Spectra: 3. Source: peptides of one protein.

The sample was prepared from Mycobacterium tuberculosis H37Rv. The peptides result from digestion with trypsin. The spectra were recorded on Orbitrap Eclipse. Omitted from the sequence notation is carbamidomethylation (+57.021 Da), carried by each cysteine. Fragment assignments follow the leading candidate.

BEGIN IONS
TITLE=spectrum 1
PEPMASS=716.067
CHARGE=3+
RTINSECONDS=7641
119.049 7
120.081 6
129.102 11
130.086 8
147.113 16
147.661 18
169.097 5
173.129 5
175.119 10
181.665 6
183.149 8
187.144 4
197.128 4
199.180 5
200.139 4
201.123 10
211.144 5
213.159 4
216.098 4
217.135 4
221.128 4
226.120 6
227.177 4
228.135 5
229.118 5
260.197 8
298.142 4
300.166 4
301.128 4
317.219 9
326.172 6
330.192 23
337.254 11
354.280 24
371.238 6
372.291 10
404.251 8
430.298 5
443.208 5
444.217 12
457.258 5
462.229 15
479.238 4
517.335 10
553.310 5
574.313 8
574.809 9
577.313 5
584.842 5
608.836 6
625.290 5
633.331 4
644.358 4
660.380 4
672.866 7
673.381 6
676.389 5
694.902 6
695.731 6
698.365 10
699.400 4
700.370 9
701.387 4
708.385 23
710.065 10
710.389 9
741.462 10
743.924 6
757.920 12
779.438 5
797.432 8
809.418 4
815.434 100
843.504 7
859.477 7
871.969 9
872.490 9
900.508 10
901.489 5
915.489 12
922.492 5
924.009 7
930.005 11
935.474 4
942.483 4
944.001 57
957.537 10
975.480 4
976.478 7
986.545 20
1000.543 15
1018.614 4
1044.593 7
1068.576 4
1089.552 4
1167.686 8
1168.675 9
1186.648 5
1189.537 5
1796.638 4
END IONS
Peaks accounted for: b16++ 815.434; b19++ 944.001; b14++ 708.385; y1 147.113; b20++ 1000.543; b18++ 915.489; b15++ 757.920; y1-H2O 129.102; b8-NH3 900.508; parent-H2O+++ 710.065; int. LS 201.123; y5 517.335; y3 317.219; parent-NH3+++ 710.389; b17++ 871.969; y4 404.251; int. PL-CO 183.149; y1-NH3 130.086; y17++ 797.432; y2 260.197; b13++ 672.866; y19++ 924.009; int. GPA 226.120; b11++ 608.836; int. DL 229.118; int. PA 169.097; int. LS-CO 173.129; int. PL 211.144; int. GAV 228.135; y10-NH3++ 457.258; b12++ 644.358; b2 300.166
Proposed peptide: [Acetyl]-TRPRPPLGPAMAGAVDLSGIK (very high, 99%)

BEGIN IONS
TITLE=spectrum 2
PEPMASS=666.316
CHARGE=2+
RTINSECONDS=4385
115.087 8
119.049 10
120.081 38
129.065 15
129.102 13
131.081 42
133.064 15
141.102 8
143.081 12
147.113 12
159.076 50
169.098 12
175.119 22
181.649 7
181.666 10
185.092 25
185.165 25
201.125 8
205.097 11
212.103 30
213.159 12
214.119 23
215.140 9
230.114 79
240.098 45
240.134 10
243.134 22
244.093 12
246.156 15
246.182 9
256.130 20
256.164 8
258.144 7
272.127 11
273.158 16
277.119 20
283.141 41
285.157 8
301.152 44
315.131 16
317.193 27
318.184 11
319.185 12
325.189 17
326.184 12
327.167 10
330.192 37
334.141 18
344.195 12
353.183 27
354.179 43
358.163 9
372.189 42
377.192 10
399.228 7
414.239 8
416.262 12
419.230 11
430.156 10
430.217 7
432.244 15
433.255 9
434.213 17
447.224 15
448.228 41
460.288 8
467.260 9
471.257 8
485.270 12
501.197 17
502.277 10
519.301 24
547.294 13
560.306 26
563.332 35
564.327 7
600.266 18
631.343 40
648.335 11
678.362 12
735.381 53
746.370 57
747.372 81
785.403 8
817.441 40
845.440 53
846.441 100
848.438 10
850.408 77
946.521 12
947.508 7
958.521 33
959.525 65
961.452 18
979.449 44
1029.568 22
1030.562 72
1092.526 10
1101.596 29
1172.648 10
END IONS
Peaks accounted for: y8 850.408; y7 735.381; b2 240.098; y9 979.449; immonium F 120.081; y5 563.332; a2 212.103; b3 353.183; y3 317.193; y1 175.119; a3 325.189; y2 246.156; y6 678.362; y4 416.262; int. FVA 318.184; y10 1092.526; int. LED 358.163
Proposed peptide: [Gln->pyro-Glu]-QQLEDGDFVAAR (very high, 99%)
Likely interfering peptide: SAAAALVDAGADAVK, 2+, precursor 665.35. Ions: y1 147.113; b2 159.076; b3 230.114; y2 246.182; b4 301.152; b5 372.189; y4 432.244; b6 485.270; y6 560.306; y7 631.343; y8 746.370; y9 845.440; y10 958.521

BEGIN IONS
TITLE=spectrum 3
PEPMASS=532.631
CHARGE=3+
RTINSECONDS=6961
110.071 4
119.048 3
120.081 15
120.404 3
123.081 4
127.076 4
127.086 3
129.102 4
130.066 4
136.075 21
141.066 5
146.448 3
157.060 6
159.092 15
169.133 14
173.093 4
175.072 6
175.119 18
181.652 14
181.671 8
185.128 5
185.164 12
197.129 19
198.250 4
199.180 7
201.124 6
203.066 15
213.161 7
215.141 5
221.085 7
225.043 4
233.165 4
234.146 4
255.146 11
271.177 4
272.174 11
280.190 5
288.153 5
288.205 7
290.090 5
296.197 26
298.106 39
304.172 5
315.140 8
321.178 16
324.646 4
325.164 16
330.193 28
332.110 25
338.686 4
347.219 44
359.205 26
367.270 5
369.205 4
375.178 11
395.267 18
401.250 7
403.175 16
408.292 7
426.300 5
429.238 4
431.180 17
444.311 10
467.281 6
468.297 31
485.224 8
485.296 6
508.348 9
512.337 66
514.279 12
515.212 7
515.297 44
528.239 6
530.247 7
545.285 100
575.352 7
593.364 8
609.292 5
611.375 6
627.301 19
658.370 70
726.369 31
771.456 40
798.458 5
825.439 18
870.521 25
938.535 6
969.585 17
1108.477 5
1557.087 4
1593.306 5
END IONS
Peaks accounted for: y4 545.285; y5 658.370; y6 771.456; b7 726.369; int. VPV 296.197; y3 359.205; y7 870.521; b3 332.110; b6 627.301; int. VP 197.129; b8 825.439; int. VPVV 395.267; y1 175.119; y8 969.585; b4 431.180; y5-NH3++ 321.178; b2 203.066; immonium W 159.092; int. VP-CO 169.133; int. VL-CO 185.164; y2 272.174; y2-NH3 255.146; int. PVVVL 508.348; int. VL 213.161; b5 528.239; a2 175.072; y8++ 485.296; b9 938.535; b6-H2O 609.292
Proposed peptide: SDEVPVVVLLWSPR (very high, 99%)

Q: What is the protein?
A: Uncharacterized protein Rv1324 (Rv1324, P9WG61).

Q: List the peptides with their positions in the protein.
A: TRPRPPLGPAMAGAVDLSGIK (2-22), SDEVPVVVLLWSPR (61-74), QQLEDGDFVAAR (178-189).

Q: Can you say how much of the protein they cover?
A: The covered part amounts to 47 of 304 residues (15%).